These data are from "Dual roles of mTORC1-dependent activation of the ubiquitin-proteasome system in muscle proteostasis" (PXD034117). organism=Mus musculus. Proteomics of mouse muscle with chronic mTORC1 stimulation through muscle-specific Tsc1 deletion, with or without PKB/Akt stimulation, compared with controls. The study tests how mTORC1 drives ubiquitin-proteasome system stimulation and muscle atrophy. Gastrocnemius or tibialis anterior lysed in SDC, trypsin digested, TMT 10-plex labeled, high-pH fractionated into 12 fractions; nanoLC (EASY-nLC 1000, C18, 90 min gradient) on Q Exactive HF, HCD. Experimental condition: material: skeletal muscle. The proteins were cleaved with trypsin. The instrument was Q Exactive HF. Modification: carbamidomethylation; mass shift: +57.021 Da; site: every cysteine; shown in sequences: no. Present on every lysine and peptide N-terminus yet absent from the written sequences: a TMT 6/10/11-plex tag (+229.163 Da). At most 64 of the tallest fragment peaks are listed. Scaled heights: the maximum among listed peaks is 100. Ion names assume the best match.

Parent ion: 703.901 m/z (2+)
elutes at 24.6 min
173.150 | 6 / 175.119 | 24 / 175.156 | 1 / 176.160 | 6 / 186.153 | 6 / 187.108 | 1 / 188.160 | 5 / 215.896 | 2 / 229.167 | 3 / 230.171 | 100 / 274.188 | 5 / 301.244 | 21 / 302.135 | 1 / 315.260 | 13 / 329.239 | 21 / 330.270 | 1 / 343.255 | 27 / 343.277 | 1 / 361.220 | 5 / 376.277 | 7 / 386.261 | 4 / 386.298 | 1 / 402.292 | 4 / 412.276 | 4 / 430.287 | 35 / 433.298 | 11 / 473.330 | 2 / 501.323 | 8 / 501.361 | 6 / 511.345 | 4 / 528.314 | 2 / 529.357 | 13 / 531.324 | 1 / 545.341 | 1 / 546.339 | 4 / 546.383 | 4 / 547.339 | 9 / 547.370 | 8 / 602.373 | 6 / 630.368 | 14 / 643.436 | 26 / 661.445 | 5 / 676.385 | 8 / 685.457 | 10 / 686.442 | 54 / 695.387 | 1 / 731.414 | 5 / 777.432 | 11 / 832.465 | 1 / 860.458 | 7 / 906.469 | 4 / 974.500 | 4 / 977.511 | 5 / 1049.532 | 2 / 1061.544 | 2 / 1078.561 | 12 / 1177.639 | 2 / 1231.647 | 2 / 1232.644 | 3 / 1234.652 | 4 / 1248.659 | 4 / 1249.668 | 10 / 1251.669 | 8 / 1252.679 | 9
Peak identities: y1 +K 376.277, y2 +G 433.298, y3 +N 547.339, y4 +E 676.385, y5 +T 777.432, y6 +E 906.469, y7 +A 977.511, y8 +T 1078.561, b1 +V 329.239, b2 +T 430.287, b3 +A 501.323, b4 +E 630.368, b5 +T 731.414, b6 +E 860.458, b7 +N 974.500, b2-H2O 412.276, a1 301.244, a2 402.292, a3 473.330, a4 602.373, a6 832.465, p-NH3++ 695.387, internal-TAE 302.135, cleaved tag 230.171
Best match: VTAETENGK
Chance of being right: 99%
PTMs: only the fixed ones; Theoretical neutral mass: 1405.7819 Da; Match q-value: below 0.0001; Order taken from the database: none